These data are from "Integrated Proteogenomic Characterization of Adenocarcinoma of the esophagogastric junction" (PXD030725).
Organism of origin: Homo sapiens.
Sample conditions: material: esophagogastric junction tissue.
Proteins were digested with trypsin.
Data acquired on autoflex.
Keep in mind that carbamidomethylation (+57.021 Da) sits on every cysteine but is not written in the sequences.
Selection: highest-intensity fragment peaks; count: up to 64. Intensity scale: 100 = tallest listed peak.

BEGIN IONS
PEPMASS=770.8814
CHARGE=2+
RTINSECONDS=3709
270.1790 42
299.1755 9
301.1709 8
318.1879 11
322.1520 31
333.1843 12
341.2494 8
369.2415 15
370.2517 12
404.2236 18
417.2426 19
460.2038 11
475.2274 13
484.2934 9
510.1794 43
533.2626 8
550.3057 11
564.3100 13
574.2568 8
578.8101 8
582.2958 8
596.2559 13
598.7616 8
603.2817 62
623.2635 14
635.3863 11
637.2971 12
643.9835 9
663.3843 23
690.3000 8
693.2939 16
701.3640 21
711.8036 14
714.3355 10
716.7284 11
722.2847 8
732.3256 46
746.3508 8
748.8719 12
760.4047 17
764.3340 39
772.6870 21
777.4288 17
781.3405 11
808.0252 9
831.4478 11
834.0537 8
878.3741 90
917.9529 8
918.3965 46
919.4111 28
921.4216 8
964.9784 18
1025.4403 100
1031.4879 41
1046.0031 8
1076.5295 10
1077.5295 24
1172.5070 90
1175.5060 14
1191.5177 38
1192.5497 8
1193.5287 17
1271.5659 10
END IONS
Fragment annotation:
m/z 1025.4403: y9
m/z 1172.5070: y10
m/z 878.3741: y8
m/z 270.1790: b3
m/z 764.3340: y7
m/z 663.3843: b6
m/z 404.2236: y4
m/z 760.4047: b7-NH3
m/z 777.4288: b7
m/z 693.2939: y6
m/z 369.2415: b4
m/z 333.1843: y3
m/z 635.3863: a6
m/z 831.4478: b8-NH3
m/z 714.3355: y13^2+
m/z 1271.5659: y11
m/z 533.2626: y5
Matches: {"LGVVFFNACEAASR": 0.99}
Modified residues: only the fixed ones
Share of listed intensity explained: 40%
Bond coverage: 10 of 13
Protein's organism: Homo sapiens
Measured neutral mass: 1539.748 Da
Cleavage: one end was not made by the enzyme
Residues the ladder does not order: G2-V3, A12-R14